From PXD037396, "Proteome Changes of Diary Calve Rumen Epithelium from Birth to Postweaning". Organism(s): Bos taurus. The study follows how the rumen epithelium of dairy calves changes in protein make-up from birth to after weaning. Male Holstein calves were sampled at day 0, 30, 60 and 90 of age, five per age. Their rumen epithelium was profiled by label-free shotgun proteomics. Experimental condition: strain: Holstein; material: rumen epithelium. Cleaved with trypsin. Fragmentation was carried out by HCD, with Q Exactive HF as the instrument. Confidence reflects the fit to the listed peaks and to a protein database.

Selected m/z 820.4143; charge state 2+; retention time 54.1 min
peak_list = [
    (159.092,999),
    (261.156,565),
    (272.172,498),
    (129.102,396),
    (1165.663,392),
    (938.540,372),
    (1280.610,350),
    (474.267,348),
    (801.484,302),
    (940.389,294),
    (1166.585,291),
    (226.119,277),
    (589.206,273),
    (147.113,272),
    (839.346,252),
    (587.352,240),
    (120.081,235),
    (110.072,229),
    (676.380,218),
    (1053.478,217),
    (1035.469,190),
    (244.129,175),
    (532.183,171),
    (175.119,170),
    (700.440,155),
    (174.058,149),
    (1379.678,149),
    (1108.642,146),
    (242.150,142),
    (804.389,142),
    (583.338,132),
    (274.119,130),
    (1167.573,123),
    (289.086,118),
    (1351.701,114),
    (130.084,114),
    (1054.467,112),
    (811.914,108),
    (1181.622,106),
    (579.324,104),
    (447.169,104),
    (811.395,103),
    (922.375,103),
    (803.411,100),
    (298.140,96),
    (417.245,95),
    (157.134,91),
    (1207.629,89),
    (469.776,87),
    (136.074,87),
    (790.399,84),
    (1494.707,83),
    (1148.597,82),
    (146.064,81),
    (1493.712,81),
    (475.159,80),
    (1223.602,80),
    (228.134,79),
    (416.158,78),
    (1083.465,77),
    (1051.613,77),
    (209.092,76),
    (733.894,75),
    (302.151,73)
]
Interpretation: [+42.0106]-MDWGGLHTILGGVNK - almost certain, 99%
PTMs: acetylation on the N-terminus
Formula: C73H114N20O21S
Precursor mass error: -2.9 ppm
Intensity explained: 74%
Backbone bonds with an ion: 14 of 14
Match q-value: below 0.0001
Protein's organism: Bos taurus
Observed mass: 1638.814 Da
Peak labels:
y1: 147.113
y2: 261.156
y4: 417.245
y5: 474.267
y6: 587.352
y7: 700.440
y8: 801.484
y9: 938.540
y9(2+): 469.776
y10: 1051.613
y11: 1108.642
y12: 1165.663
y12(2+): 583.338
y13(2+): 676.380
y14(2+): 733.894
b1: 174.058
b2: 289.086
b3: 475.159
b4: 532.183
b5: 589.206
b7: 839.346
b8: 940.389
b9: 1053.478
b10: 1166.585
b11: 1223.602
b12: 1280.610
b13: 1379.678
b14: 1493.712
y1-H2O: 129.102
y1-NH3: 130.084
y2-NH3: 244.129
b8-H2O: 922.375
b9-H2O: 1035.469
a1: 146.064
a3: 447.169
precursor-NH3(2+): 811.914
int. GGL: 228.134
int. DWGG: 416.158
immonium H: 110.072
immonium W: 159.092
b14+i: 1494.707